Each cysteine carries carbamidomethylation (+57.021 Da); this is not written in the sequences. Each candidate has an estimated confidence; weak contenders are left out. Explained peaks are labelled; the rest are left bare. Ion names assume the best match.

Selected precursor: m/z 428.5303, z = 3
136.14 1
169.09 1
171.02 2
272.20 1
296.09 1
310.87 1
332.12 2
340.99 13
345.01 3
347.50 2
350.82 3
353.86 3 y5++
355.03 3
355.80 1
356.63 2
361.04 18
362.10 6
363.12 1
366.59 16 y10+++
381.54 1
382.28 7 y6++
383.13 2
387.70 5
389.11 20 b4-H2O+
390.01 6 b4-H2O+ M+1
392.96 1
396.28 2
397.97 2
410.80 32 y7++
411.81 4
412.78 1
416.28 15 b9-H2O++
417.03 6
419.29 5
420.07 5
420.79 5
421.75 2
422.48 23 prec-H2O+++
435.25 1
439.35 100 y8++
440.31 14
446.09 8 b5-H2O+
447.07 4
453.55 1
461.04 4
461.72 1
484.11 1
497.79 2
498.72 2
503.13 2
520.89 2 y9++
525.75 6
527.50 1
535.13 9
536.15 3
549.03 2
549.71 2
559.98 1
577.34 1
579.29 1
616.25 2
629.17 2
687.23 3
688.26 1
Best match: EGGYGGGDRYPR
How sure: 99%
Modifications: none
Precursor error: +0.0 ppm
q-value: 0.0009

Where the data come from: Peptides were produced with trypsin as the protease. Note that fragmentation was by CID. MS2 resolution: low (0.5 m/z tolerance).